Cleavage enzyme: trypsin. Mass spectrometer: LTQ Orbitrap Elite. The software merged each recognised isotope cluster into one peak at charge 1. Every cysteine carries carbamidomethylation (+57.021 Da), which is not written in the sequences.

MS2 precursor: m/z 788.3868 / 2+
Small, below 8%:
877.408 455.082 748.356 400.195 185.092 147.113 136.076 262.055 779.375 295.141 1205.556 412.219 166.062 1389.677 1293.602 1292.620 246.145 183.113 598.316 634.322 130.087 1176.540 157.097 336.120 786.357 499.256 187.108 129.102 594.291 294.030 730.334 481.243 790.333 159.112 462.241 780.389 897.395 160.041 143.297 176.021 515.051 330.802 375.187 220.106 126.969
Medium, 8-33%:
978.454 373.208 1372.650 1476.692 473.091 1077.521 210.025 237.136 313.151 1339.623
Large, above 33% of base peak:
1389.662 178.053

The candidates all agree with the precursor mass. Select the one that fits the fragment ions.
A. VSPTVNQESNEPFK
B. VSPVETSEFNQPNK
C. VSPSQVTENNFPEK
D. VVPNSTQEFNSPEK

C

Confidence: confident
Marked peaks: y12 (1389.662), y8 (978.454), y3 (373.208), y12-NH3 (1372.650), y13 (1476.692), y9 (1077.521), internal-PSQ (313.151), y7 (877.408), y6 (748.356), internal-SP (185.092), y1 (147.113), precursor-H2O 2+ (779.375), internal-PSQ-H2O (295.141), y10 (1205.556), internal-PSQV (412.219), y11 (1292.620), b6 (598.316), y5 (634.322), y1-NH3 (130.087), internal-SP-CO (157.097), b5 (499.256), b2 (187.108), y1-H2O (129.102), y10-H2O 2+ (594.291), y13-NH3 2+ (730.334), b5-H2O (481.243), a2 (159.112)